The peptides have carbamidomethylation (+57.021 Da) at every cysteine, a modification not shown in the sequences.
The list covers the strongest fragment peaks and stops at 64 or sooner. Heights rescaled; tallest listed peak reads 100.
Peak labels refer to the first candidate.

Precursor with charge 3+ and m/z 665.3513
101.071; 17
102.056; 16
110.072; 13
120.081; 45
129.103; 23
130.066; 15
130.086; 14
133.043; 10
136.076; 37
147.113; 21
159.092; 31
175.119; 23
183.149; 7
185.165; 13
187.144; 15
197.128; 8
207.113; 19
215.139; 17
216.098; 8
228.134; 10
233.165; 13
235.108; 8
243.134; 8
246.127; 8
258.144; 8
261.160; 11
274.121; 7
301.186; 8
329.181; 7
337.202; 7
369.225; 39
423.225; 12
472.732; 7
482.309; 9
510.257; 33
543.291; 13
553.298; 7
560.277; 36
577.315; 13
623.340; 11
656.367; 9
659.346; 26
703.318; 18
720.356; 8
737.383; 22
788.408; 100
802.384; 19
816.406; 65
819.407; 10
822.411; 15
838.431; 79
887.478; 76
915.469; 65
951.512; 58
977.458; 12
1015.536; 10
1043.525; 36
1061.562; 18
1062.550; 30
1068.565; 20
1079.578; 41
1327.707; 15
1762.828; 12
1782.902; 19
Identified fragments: y1 at 147.113 | y3 at 423.225 | y4 at 510.257 | y5 at 623.340 | y6 at 737.383 | y7 at 838.431 | y8 at 951.512 | y9 at 1079.578 | b4 at 543.291 | b5 at 703.318 | b6 at 816.406 | b7 at 915.469 | b8 at 1043.525 | y1-H2O at 129.103 | y1-NH3 at 130.086 | y2-H2O at 258.144 | y2-NH3++ at 130.066 | y6-NH3 at 720.356 | y9-H2O at 1061.562 | y9-NH3 at 1062.550 | a6 at 788.408 | a7 at 887.478 | a8 at 1015.536 | parent-H2O+++ at 659.346 | int IT-CO at 187.144 | int IT-H2O at 197.128 | int SF-CO at 207.113 | int IT at 215.139 | int TN at 216.098 | int VQ at 228.134 | int SF at 235.108 | int CL-CO at 246.127 | int CL at 274.121 | int ITN at 329.181 | immonium Q at 101.071 | immonium E at 102.056 | immonium F at 120.081 | immonium C(cam) at 133.043
Best match: RKEECLVQITNISFEK
Confidence: 99%
Alternative assignments: nothing close
Chemical formula: C86H144N24O28S; Matched intensity: 71%; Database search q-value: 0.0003; Source protein: MSP domain-containing protein (Tb11.01.4810, Q382L3); Protein positions: 23-38; Taxon: Trypanosoma brucei

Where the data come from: The specimen is from Trypanosoma brucei. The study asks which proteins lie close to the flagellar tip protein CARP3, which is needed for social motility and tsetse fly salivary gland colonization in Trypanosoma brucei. Conditions of this sample: material: cells; time: bloodstream form. Protease used: trypsin. MS instrument: Q Exactive. These are deconvoluted peaks, so an ion of higher charge, the precursor included, can appear at its 1+ m/z.